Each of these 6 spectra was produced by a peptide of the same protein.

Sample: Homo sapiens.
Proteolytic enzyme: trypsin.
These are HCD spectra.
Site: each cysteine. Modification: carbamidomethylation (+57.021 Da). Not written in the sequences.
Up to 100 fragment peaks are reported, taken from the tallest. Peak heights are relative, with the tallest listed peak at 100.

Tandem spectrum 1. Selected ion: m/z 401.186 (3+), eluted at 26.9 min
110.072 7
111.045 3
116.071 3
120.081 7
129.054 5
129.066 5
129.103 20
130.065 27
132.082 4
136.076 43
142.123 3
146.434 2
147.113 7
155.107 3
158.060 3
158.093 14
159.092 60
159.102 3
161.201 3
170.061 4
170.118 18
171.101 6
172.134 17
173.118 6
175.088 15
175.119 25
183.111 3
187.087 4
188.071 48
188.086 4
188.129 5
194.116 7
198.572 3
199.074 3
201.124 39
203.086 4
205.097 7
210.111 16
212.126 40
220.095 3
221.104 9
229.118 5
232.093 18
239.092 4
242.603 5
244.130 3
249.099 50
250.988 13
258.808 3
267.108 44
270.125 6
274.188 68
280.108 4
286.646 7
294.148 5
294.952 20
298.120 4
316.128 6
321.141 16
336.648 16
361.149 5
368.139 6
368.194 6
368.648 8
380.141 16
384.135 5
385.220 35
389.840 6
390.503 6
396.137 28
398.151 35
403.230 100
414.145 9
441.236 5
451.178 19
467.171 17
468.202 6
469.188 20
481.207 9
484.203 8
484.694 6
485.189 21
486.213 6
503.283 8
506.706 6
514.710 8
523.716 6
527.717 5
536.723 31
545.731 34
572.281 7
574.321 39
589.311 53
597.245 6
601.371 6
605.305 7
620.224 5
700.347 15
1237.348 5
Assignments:
y3 403.230
y2 274.188
immonium W 159.092
y4 589.311
b2-H2O 249.099
b2 267.108
y3-H2O 385.220
b3-H2O 396.137
y1 175.119
b4-H2O 467.171
y5-NH3 700.347
y1-NH3 158.093
b3 414.145
y4-NH3 572.281
immonium H 110.072
y4-NH3 2+ 286.646
b5-H2O 2+ 298.120
b3-H2O 2+ 198.572
Best candidate: EHM(ox)AQWEVR
Estimated confidence: high

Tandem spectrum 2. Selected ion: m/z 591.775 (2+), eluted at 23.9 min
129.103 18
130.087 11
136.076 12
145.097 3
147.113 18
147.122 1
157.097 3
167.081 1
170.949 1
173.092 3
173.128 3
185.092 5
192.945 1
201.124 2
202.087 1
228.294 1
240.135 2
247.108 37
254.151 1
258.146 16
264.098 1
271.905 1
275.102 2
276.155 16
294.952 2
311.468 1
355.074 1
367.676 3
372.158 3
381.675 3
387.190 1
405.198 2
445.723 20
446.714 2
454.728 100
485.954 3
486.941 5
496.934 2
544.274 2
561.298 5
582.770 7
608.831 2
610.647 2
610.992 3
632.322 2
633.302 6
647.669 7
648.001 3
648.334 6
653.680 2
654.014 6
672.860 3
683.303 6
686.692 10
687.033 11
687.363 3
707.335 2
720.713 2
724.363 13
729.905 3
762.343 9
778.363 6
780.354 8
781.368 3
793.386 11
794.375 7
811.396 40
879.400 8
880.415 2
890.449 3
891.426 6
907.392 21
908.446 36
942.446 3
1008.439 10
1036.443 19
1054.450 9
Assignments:
y7 2+ 454.728
y6 811.396
a2 247.108
y7 908.446
b7 907.392
y7-H2O 2+ 445.723
b8 1036.443
y1-H2O 129.103
y1 147.113
y2-H2O 258.146
y2 276.155
y5 724.363
immonium Y 136.076
y6-H2O 793.386
y1-NH3 130.087
a8 1008.439
int(PSYREE) 762.343
a7 879.400
precursor-H2O 2+ 582.770
y6-NH3 794.375
y7-NH3 891.426
int(PSYRE) 633.302
int(PS) 185.092
y4 561.298
int(PS-CO) 157.097
b3 372.158
b2 275.102
y5-NH3 707.335
y3 405.198
y4-NH3 544.274
y3-H2O 387.190
int(PS-H2O) 167.081
Best candidate: (pyro)-QYPSYREEK
Estimated confidence: high

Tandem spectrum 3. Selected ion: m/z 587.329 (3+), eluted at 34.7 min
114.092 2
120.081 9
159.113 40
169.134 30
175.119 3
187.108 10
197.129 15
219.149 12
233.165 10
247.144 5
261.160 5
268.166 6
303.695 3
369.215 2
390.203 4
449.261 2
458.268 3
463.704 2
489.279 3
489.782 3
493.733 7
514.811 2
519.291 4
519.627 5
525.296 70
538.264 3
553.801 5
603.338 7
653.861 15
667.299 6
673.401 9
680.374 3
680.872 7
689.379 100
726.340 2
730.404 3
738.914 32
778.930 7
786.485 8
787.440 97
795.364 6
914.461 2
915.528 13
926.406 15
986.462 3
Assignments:
y11 2+ 689.379
y13 2+ 787.440
y13 3+ 525.296
a2 159.113
y12 2+ 738.914
int(VP-CO) 169.134
y10 2+ 653.861
int(VP) 197.129
b2 187.108
immonium F 120.081
y11-NH3 2+ 680.872
y13-NH3 2+ 778.930
y9 2+ 603.338
int(PVA) 268.166
y8 2+ 553.801
y1 175.119
y11-H2O 2+ 680.374
y7 2+ iso1 489.782
y12-NH3 2+ 730.404
y7 2+ 489.279
y4 2+ 303.695
int(PVAT) 369.215
Best candidate: SVPVATVELEEKRFR
Estimated confidence: high

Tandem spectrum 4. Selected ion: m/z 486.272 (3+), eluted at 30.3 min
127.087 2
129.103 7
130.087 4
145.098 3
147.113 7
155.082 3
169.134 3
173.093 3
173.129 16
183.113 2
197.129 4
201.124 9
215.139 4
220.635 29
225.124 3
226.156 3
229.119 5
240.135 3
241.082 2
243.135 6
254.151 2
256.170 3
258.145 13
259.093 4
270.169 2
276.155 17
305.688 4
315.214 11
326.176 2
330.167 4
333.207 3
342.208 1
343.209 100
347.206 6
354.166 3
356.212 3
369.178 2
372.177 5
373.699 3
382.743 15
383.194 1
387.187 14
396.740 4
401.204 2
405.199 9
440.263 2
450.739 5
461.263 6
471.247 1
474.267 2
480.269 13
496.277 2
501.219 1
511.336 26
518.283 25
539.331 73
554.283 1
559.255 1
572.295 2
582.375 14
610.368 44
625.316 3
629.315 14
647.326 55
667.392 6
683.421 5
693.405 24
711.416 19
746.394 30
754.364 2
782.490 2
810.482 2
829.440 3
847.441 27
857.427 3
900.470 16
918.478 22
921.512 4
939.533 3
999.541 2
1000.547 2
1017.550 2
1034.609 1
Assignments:
b3 343.209
b5 539.331
y5 647.326
b6 610.368
y6 746.394
b4 2+ 220.635
y7 847.441
a5 511.336
y4 518.283
b7-H2O 693.405
y8 918.478
b7 711.416
y2 276.155
y8-H2O 900.470
int(TV-CO) 173.129
y3-H2O 387.187
y5-H2O 629.315
a6 582.375
y2-H2O 258.145
precursor-H2O 3+ 480.269
a3 315.214
y3 405.199
int(TV) 201.124
y1 147.113
y1-H2O 129.103
b7-H2O 2+ 347.206
int(EL) 243.135
b9-H2O 2+ 461.263
y8-H2O 2+ 450.739
int(ELE) 372.177
int(VE) 229.119
a7 683.421
b8-H2O 2+ 396.740
int(TVE) 330.167
y1-NH3 130.087
b9-H2O 921.512
int(VP) 197.129
b6 2+ 305.688
int(EL-CO) 215.139
int(EE) 259.093
int(AT) 173.093
b7 2+ 356.212
int(VP-CO) 169.134
int(ELE-H2O) 354.166
int(AT-H2O) 155.082
b9 939.533
y6 2+ 373.699
int(EL-H2O) 225.124
int(AT-CO) 145.098
b8 810.482
b5 2+ 270.169
b4 440.263
y9-H2O iso1 1000.547
y9-H2O 999.541
int(ATVE) 401.204
int(TV-H2O) 183.113
int(EE-H2O) 241.082
y9 1017.550
a8 782.490
int(VELE) 471.247
b10-H2O 1034.609
int(ELEE) 501.219
Best candidate: RSVPVATVELEEK
Estimated confidence: high

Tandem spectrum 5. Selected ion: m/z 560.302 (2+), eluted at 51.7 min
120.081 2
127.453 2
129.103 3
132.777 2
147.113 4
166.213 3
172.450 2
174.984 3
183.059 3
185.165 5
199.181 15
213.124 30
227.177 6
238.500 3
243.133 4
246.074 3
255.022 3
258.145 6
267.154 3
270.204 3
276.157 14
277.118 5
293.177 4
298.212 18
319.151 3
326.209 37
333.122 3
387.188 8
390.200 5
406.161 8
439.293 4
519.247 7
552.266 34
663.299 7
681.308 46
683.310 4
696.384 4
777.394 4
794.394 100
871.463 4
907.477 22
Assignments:
y6 794.394
y5 681.308
b3 326.209
y4 552.266
b2 213.124
y7 907.477
a3 298.212
int(LI-CO) 199.181
y2 276.157
y3-H2O 387.188
int(EFE) 406.161
y5-H2O 663.299
int(LEFE) 519.247
int(LI) 227.177
y2-H2O 258.145
int(LEF) 390.200
int(EF) 277.118
b4 439.293
y1 147.113
int(LE) 243.133
y1-H2O 129.103
immonium F 120.081
Best candidate: (ac)-GLILEFEEK
Estimated confidence: high

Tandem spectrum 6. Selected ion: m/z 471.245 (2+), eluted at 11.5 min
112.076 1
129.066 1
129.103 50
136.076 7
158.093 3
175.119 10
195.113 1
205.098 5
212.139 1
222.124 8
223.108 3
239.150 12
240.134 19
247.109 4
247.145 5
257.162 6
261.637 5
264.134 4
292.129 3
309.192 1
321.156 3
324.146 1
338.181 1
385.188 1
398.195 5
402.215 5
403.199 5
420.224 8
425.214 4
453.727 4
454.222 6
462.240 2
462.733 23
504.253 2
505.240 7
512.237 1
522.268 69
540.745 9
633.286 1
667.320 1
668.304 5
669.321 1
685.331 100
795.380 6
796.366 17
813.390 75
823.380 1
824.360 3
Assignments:
y5 685.331
y6 813.390
y4 522.268
precursor-NH3 2+ 462.733
b2-NH3 240.134
y6-NH3 796.366
b2-H2O 239.150
y1 175.119
b3 420.224
immonium Y 136.076
y4-NH3 505.240
y6-H2O 795.380
b2 257.162
y4 2+ 261.637
y5-NH3 668.304
y6-H2O 2+ 398.195
b3-H2O 402.215
b3-NH3 403.199
y3 425.214
int(QY-CO) 264.134
int(QY) 292.129
y1-NH3 158.093
y2-NH3 321.156
y4-H2O 504.253
precursor-H2O 2+ 462.240
y5-H2O 667.320
y2 338.181
Best candidate: KQYPSYR
Estimated confidence: high

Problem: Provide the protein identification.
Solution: RNA polymerase II elongation factor ELL3 (ELL3, Q9HB65).

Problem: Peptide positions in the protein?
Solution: EHMAQWEVR (182-190), RSVPVATVELEEK (217-229), SVPVATVELEEKRFR (218-232), KQYPSYR (361-367), QYPSYREEK (362-370), GLILEFEEK (385-393).

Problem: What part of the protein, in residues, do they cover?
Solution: The protein has 397 residues and they cover 44 of them (11%).